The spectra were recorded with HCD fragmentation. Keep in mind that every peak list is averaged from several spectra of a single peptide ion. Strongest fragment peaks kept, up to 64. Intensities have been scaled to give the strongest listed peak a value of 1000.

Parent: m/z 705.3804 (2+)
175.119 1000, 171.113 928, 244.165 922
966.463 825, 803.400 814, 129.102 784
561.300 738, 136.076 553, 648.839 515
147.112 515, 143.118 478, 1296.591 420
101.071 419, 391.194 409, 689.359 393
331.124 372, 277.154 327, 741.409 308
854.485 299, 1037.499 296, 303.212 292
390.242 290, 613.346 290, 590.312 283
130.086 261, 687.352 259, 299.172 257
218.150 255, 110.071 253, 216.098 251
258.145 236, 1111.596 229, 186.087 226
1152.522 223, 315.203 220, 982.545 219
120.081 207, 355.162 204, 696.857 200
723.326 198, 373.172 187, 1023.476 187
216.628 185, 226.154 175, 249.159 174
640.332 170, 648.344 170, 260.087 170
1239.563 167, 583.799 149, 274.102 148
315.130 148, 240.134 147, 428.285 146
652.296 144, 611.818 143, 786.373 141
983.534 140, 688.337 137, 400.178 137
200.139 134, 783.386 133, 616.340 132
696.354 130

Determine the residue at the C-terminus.
K = lysine.

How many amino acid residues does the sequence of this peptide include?
Length: 11 residues.

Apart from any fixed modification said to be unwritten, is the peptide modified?
None.

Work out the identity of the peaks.
147.112 is y1+ +K; 303.212 is y2+ +R; 613.346 is y4+ +FY; 741.409 is y5+ +Q; 854.485 is y6+ +L; 982.545 is y7+ +Q; 1111.596 is y8+ +E; 648.839 is y10++ +GQ; 171.113 is b2+ +IG; 299.172 is b3+ +Q; 129.102 is y1-H2O+; 130.086 is y1-NH3+; 611.818 is y9-NH3++; 640.332 is y10-NH3++; 143.118 is a2+; 696.857 is precursor-NH3++; 315.130 is int GQE; 101.071 is imm. Q; 120.081 is imm. F; 136.076 is imm. Y; 983.534 is y7+ 13C

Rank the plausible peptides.
IGQEQLQFYRK (almost certain)